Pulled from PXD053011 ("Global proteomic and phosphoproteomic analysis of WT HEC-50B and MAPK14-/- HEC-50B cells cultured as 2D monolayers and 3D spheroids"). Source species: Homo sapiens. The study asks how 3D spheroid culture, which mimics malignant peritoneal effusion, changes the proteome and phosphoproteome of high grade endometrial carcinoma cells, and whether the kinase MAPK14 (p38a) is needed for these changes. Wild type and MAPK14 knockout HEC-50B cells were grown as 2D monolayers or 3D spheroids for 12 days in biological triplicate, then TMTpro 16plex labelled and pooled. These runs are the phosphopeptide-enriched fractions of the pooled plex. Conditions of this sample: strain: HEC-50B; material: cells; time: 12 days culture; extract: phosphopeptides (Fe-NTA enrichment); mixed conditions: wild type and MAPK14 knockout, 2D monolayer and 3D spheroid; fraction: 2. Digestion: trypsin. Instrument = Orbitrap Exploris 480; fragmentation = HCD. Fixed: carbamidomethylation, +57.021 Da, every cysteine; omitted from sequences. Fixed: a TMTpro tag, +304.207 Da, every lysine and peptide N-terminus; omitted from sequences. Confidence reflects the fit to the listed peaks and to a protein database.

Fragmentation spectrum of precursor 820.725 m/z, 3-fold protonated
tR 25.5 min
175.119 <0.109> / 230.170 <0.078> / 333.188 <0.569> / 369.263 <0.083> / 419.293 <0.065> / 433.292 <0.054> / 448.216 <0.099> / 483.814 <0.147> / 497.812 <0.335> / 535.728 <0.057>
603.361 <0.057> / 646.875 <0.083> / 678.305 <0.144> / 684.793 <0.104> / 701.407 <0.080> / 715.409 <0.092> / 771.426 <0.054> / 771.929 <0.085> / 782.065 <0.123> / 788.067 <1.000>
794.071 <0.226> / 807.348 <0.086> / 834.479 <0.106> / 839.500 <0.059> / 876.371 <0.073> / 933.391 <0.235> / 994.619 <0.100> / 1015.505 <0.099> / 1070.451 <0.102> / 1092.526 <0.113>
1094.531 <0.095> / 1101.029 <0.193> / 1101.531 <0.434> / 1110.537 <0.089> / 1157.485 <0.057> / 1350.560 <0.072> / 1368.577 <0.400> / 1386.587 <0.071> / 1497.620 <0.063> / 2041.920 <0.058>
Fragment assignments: 175.119 -> y1+, 333.188 -> y3+, 448.216 -> y4+, 678.305 -> y6+, 807.348 -> y7+, 369.263 -> b1++, 433.292 -> b2++, 994.619 -> b3+, 497.812 -> b3++, 603.361 -> b6++, 646.875 -> b7++, 715.409 -> b8++, 876.371 -> y8-H3PO4+, 933.391 -> y9-H3PO4+, 1070.451 -> y10-H3PO4+, 535.728 -> y10-H3PO4++, 1157.485 -> y11-H3PO4+, 1368.577 -> y14-H3PO4+, 684.793 -> y14-H3PO4++, 1497.620 -> y15-H3PO4+, 1015.505 -> b14-H3PO4++, 788.067 -> precursor-H3PO4+++
Suggested sequence: KQEPGGSHGS(ph)ETEDTGR [very strong, 99%]
Molecular formula: C85[13C]14H161N26[15N]4O40P | Calculated monoisotopic mass: 2459.1575 Da | Explained intensity: 65% | Bonds covered: 11 of 16 | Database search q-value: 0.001 | Measured neutral mass: 2459.153 Da | Cleavage: one end was not made by the enzyme | Residues whose order the peaks leave open: P4-G6, G9-S10, T12-E13, T15-G16